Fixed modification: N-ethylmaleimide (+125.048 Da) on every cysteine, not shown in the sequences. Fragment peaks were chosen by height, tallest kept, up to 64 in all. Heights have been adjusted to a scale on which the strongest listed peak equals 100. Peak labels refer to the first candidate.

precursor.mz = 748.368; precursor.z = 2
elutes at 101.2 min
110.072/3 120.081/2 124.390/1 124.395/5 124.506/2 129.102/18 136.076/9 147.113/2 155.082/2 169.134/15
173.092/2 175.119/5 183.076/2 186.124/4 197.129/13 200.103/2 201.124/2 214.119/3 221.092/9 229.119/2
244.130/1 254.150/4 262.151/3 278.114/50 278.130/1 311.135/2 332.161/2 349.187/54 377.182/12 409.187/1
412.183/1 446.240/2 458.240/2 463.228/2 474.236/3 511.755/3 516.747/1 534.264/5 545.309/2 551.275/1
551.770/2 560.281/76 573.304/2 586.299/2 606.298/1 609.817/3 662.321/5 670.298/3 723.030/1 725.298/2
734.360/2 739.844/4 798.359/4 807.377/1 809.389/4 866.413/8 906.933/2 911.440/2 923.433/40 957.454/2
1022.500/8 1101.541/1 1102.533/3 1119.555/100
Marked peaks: immonium F (120.08); immonium Y (136.08); internal VP-CO (169.13); y1 (175.12); internal VP (197.13); internal QA (200.10); internal GGV (214.12); b2 (221.09); internal GVP (254.15); y2 (262.15); b3 (278.11); y3-NH3 (332.16); y3 (349.19); b4 (377.18); a5 (446.24); internal PVGGF (458.24); y4 (463.23); b5 (474.24); y10++ (511.76); y5 (534.26); a6 (545.31); y11-H2O++ (551.28); y11-NH3++ (551.77); y11++ (560.28); b6 (573.30); internal PVGGFQ (586.30); y12++ (609.82); y6 (662.32); y7 (809.39); y8 (866.41); y9 (923.43); y10 (1022.50); y11-H2O (1101.54); y11-NH3 (1102.53); y11 (1119.56)
Best match: YGGVPVGGFQANSSR (99%)
Theoretical neutral mass: 1494.7215 Da
Bond coverage: 13 of 14
Neutral mass: 1494.721 Da

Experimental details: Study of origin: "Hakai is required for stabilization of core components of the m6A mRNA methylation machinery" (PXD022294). The sample is from Drosophila melanogaster. Enzyme: trypsin. Run on Q Exactive Plus, fragmented with HCD.